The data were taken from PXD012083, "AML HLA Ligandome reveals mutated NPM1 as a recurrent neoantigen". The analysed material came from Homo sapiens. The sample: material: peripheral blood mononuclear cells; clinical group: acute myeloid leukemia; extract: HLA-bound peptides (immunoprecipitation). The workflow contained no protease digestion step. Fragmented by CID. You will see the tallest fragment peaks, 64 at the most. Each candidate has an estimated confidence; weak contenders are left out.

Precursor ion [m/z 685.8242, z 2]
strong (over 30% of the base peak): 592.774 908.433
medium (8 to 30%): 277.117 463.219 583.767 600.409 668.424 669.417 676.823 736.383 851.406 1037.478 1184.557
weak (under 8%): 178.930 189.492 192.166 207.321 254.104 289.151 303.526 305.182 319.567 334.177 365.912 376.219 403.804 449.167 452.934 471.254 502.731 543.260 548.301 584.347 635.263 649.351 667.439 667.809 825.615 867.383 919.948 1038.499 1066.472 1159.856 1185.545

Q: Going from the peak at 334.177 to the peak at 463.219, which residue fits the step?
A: The distance between the peaks is 129.042, which fits the residue mass of glutamate (E), 129.043.

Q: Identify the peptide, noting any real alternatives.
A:
* SVFEGDSTTAAGTK, probability 0.99

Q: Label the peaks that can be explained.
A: int(FE) at 277.117, y3 at 305.182, b3 at 334.177, y4 at 376.219, int(FEGD) at 449.167, b4 at 463.219, y6 at 548.301, y12-H2O²⁺ at 583.767, y12²⁺ at 592.774, b6 at 635.263, y7 at 649.351, precursor-H2O²⁺ at 676.823, y8 at 736.383, y9 at 851.406, y10 at 908.433, y11 at 1037.478, b11 at 1066.472

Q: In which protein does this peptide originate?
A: Exosome RNA helicase MTR4 (MTREX, P42285), residues 11 to 24.

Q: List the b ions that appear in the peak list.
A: b3, b4, b6 and b11.

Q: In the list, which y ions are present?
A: y3, y4, y6, y7, y8, y9, y10, y11 and y12.

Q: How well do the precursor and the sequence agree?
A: m/z (calc) = 685.8253; error = -1.7 ppm.